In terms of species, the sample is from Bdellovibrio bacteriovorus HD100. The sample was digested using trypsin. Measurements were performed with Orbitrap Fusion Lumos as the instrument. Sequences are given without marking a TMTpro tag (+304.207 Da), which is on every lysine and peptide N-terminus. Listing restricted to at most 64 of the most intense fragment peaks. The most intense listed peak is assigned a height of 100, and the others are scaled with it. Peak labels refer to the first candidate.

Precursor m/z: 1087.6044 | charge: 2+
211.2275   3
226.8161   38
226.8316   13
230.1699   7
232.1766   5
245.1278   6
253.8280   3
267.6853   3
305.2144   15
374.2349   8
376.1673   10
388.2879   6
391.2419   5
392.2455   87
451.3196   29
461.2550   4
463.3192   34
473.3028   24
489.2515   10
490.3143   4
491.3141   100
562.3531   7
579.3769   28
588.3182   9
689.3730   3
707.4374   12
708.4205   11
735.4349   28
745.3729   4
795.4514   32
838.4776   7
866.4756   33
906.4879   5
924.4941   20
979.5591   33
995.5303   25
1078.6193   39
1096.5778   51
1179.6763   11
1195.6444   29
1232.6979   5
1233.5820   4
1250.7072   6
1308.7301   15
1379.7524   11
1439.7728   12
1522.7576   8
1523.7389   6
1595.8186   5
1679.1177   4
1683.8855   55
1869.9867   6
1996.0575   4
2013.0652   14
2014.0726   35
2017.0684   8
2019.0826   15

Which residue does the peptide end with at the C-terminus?
K (lysine).

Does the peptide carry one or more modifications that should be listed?
None to report.

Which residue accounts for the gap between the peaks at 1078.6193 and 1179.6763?
gap=101.0570; residue=threonine (T); residue mass=101.0477

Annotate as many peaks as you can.
- internal PF, 245.1278
- tag ion, 305.2144
- internal PFM, 376.1673
- b1, 392.2455
- y1, 451.3196
- a2, 463.3192
- b2-H2O, 473.3028
- internal PFML, 489.2515
- b2, 491.3141
- y2-NH3, 562.3531
- y2, 579.3769
- internal PFMLV, 588.3182
- a4, 707.4374
- y3, 708.4205
- b4, 735.4349
- y4, 795.4514
- a5, 838.4776
- b5, 866.4756
- y5-H2O, 906.4879
- y5, 924.4941
- b6, 979.5591
- y6, 995.5303
- b7, 1078.6193
- y7, 1096.5778
- b8, 1179.6763
- y8, 1195.6444
- b9-H2O, 1232.6979
- b9, 1250.7072
- y9, 1308.7301
- b10, 1379.7524
- y10, 1439.7728
- b12, 1595.8186
- y12, 1683.8855

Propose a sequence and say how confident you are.
SVPFMLVTAESEQK
Assignment confidence: confident

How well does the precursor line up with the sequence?
The calculated value is m/z 1087.6048, and the resulting error is -0.3 ppm.

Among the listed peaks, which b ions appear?
b1, b2, b4, b5, b6, b7, b8, b9, b10 and b12.

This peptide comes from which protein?
Chemotaxis protein CheY (cheY, Q6MM23), residues 98 to 111.